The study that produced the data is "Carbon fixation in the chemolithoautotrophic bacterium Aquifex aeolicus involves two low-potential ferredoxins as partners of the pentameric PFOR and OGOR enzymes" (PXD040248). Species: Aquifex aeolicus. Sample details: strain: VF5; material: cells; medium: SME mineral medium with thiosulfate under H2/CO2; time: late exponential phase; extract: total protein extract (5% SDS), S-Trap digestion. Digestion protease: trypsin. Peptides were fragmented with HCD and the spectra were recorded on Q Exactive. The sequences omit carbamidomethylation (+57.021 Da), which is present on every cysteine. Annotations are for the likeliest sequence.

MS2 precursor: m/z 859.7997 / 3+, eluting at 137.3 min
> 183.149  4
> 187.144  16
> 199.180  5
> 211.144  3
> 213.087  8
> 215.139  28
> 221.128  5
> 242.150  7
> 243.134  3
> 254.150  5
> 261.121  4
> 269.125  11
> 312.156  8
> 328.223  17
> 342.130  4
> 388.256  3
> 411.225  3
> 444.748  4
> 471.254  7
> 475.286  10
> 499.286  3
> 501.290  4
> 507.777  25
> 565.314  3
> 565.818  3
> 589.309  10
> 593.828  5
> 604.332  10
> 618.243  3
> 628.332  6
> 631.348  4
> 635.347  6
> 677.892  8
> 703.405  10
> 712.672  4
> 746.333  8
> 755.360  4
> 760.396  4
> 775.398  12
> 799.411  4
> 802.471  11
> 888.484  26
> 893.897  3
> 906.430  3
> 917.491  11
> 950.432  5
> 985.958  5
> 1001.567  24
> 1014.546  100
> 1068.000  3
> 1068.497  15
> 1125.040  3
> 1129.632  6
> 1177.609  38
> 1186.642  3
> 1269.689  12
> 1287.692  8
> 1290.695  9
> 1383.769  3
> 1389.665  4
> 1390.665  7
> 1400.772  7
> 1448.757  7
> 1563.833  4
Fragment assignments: [(388.256, "y4"), (475.286, "y5 +S"), (604.332, "y6 +E"), (703.405, "y7 +V"), (802.471, "y8 +V"), (917.491, "y9 +D"), (1014.546, "y10 +P"), (507.777, "y10 2+"), (1177.609, "y11 +Y"), (589.309, "y11 2+"), (1290.695, "y12 +L"), (1448.757, "y14 +GT"), (499.286, "b5"), (628.332, "b6 +E"), (775.398, "b7 +F"), (888.484, "b8 +L"), (444.748, "b8 2+"), (1001.567, "b9 +L"), (501.290, "b9 2+"), (1129.632, "b10 +Q"), (565.314, "b10 2+"), (1186.642, "b11 +G"), (593.828, "b11 2+"), (1287.692, "b12 +T"), (1400.772, "b13 +L"), (1563.833, "b14 +Y"), (411.225, "b4-NH3"), (1269.689, "b12-H2O"), (635.347, "b12-H2O 2+"), (1383.769, "b13-NH3"), (187.144, "int(TL-CO)"), (213.087, "int(PD)"), (215.139, "int(TL)"), (242.150, "int(LQ)"), (243.134, "int(IE)"), (312.156, "int(PDV)"), (565.818, "b10 2+ iso1")]
Putative peptide: KIEGAEFLLQGTLYPDVVESAGIK
Reliability: high
Molecular formula: C118H189N27O37; Cleavages seen: 16 of 23; Source protein: GMP synthase [glutamine-hydrolyzing] (guaA, O66601); Position in protein: 312-335; Species: Aquifex aeolicus; Precursor neutral mass: 2576.377 Da